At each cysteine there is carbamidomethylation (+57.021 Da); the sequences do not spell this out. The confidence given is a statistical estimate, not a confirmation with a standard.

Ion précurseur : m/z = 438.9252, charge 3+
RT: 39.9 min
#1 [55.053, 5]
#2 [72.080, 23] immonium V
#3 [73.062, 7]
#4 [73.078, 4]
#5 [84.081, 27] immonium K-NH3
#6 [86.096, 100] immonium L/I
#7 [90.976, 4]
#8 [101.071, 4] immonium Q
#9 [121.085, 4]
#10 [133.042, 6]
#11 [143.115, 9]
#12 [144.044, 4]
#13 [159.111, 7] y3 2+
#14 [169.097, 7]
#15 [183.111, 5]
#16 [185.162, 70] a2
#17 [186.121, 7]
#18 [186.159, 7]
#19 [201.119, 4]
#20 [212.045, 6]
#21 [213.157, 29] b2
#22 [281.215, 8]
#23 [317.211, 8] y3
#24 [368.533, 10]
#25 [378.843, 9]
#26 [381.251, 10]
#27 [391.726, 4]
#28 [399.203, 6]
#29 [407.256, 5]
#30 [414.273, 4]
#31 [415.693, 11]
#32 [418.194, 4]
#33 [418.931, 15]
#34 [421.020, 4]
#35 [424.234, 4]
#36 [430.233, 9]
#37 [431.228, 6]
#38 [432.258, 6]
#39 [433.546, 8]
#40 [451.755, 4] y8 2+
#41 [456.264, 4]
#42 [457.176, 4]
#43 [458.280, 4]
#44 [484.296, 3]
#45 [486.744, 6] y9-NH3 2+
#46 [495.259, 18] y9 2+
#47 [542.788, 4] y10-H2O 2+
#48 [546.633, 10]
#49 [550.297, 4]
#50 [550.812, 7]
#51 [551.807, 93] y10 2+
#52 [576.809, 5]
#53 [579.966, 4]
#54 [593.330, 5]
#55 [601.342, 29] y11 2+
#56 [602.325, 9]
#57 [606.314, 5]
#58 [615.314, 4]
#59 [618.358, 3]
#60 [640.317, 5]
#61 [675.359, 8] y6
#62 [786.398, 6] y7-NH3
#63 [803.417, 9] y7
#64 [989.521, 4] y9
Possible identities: {"IVISVQDKDGLK": "high"}
Modified residues: none | Explained intensity: 62% | Backbone bonds with an ion: 7 of 11 | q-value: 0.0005 | Source protein: Rad60/SUMO-like domain-containing protein (L484_017340, W9RRP1) | Residues: 150-161 | Neutral mass: 1313.754 Da

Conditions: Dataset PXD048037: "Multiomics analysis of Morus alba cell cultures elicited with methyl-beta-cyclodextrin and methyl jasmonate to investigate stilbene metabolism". Sample organism: Morus alba. The sample: material: suspension culture cells; extract: total protein, phenol extraction, tryptic digest; treatment: control (unelicited); time: 72 h. The sample was digested using trypsin. Spectra were recorded on 6550 iFunnel Q-TOF LC/MS using CID fragmentation.